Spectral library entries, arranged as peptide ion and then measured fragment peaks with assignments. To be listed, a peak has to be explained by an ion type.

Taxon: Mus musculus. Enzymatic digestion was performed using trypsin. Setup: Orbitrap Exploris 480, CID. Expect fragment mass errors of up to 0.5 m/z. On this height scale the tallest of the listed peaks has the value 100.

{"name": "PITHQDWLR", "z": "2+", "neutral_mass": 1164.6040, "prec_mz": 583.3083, "peakList": {"992.58": [3, "b8 M+1"], "991.44": [4, "b8"], "956.50": [27, "y7 M+1"], "955.54": [38, "y7"], "937.44": [3, "y7-18"], "855.52": [13, "y6 M+1"], "854.52": [19, "y6"], "718.45": [16, "y5 M+1"], "717.47": [31, "y5"], "700.41": [2, "y5-17"], "693.37": [9, "b6 M+1"], "692.39": [23, "b6"], "675.35": [4, "b6-17"], "590.45": [2, "y4 M+1"], "589.37": [6, "y4"], "574.69": [75, "p-18^2"], "572.29": [5, "y4-17"], "534.99": [14, "y8^2"], "478.44": [100, "y7^2"], "475.33": [13, "y3 M+1"], "474.27": [39, "y3"], "469.54": [10, "y7-18^2"], "449.38": [6, "b4"], "431.30": [4, "b4-18"], "427.71": [10, "y6^2"], "312.08": [9, "b3"], "183.01": [13, "a2"]}}
How sure: 0.99

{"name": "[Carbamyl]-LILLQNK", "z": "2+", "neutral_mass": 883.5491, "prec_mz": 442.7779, "peakList": {"738.41": [5, "b6"], "729.55": [8, "y6 M+1"], "728.42": [26, "y6"], "624.20": [4, "b5"], "616.28": [14, "y5 M+1"], "615.30": [54, "y5"], "598.21": [15, "y5-17"], "503.37": [24, "y4 M+1"], "502.20": [71, "y4"], "497.37": [10, "b4 M+1"], "496.34": [55, "b4"], "433.51": [31, "p-18^2"], "390.25": [14, "y3 M+1"], "389.06": [50, "y3"], "384.00": [17, "b3 M+1"], "383.14": [100, "b3"], "270.01": [43, "b2"], "261.19": [9, "y2"], "156.90": [19, "b1"]}}
How sure: 0.90